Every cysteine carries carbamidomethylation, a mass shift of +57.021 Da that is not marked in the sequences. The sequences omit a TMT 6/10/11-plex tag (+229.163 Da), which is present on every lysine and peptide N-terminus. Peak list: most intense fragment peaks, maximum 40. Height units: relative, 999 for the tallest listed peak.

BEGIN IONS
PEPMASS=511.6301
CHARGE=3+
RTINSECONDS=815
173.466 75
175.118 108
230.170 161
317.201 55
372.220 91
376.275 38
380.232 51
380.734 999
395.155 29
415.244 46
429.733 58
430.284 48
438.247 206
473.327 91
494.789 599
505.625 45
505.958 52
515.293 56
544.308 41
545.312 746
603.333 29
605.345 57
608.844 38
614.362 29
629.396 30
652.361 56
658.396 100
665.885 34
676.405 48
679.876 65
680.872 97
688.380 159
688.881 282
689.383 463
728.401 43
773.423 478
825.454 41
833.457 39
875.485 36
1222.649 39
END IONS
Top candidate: SLDIN[Deamidated]NNKR
Estimated confidence: very high, 98%
Molecular formula: C59[13C]8H115N17[15N]2O21
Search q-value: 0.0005
Protein match: Putative cell wall protein (CTHT_0063570, G0SEF6)
Taxon: Chaetomium thermophilum
Order not shown by the fragments: N6-K8
Ion assignments: 175.118: y1, 230.170: tag ion, 317.201: b1, 372.220: y4-NH3²⁺, 380.734: y4²⁺, 429.733: y5-NH3²⁺, 430.284: b2, 438.247: y5²⁺, 494.789: y6²⁺, 505.625: prec-H2O³⁺, 505.958: prec-NH3³⁺, 545.312: b3, 608.844: y8²⁺, 629.396: y3-NH3, 658.396: b4, 773.423: b5, 875.485: y5

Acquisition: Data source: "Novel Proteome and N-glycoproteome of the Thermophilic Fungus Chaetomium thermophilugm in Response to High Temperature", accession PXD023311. The sample comes from Thermochaetoides thermophila. The proteins were cleaved with trypsin. Spectra were acquired by HCD fragmentation; the instrument was Q Exactive Plus.